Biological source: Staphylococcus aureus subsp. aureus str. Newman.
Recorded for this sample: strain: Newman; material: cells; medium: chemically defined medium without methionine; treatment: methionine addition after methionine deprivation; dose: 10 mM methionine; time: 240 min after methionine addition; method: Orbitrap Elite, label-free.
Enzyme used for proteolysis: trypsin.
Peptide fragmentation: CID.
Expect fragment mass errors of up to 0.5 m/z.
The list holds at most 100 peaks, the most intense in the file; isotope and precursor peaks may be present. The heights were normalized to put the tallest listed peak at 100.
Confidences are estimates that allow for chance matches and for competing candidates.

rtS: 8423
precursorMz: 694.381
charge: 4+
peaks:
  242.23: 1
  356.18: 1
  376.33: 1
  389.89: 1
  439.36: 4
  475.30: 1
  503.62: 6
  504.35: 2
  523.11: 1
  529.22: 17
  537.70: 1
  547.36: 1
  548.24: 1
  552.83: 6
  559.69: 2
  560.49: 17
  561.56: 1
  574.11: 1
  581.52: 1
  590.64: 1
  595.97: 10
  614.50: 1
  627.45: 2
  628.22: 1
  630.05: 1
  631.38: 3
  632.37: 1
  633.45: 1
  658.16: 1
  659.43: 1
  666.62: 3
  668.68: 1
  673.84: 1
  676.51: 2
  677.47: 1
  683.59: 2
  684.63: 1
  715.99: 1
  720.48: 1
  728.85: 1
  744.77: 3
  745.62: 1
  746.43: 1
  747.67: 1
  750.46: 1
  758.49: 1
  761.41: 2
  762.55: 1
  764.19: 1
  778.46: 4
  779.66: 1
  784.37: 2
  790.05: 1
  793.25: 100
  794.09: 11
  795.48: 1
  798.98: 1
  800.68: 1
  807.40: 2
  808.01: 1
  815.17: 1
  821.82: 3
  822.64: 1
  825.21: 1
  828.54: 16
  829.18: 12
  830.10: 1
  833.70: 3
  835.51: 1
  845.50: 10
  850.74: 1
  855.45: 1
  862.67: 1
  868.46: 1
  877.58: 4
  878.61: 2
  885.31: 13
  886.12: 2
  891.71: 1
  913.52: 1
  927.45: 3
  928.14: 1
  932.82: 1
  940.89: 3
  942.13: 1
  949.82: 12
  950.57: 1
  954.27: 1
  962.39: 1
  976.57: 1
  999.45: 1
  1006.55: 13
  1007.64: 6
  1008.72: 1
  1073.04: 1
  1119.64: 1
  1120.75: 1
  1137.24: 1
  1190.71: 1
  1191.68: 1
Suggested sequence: (+57.02)-LANFGAFVEIAPGVQGLVHISEIAHK [70%]
Measured neutral mass: 2773.495 Da
Labelled peaks: 439.36 b8^2+, 529.22 y15^3+, 552.83 y16^3+, 560.49 b5 or b10^2+, 595.97 b11^2+, 631.38 b6, 632.37 b6 13C, 744.77 y14^2+, 761.41 b7-NH3, 762.55 b7-NH3 13C, 778.46 b7, 793.25 y15^2+, 828.54 y16^2+, 845.50 y24^3+, 877.58 b8, 878.61 b8 13C, 885.31 y17^2+, 949.82 y18^2+, 1006.55 b9, 1007.64 b9 13C